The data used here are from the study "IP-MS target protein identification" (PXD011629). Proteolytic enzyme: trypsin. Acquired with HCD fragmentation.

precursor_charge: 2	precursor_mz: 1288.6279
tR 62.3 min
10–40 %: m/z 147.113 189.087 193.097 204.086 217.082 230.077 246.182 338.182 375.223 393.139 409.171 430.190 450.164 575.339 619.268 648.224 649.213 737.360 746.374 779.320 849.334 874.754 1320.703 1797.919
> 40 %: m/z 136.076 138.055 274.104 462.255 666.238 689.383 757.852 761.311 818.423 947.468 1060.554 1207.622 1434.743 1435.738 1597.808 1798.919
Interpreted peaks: y(1) = 147.11; y(2) = 246.18; y(3) = 375.22; y(4) = 462.26; y(5) = 575.34; y(6) = 689.38; y(7) = 818.42; y(8) = 947.47; y(9) = 1060.55; y(10) = 1207.62; y(11) = 1320.70; y(12) = 1434.74; y(13) = 1597.81; y(15) = 1797.92; b(2) = 217.08; b(3) = 274.10; b(6) = 666.24; b(7) = 779.32; b(6)-H2O = 648.22; b(6)-NH3 = 649.21; b(7)-H2O = 761.31; a(2) = 189.09; int. ND = 230.08; int. YND = 393.14; int. NDLS = 430.19; int. GYND = 450.16; imm(Y) = 136.08; y(12) isotope = 1435.74
Assignment: SEGYNDLSLYNLFLEENISEVK - almost certain, 99%
Molecular formula: C115H174N26O41
Theoretical neutral mass: 2575.2330 Da
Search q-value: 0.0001
From protein: Pannexin-1 (PANX1, Q96RD7)
Position in protein: 322-343
Species: Homo sapiens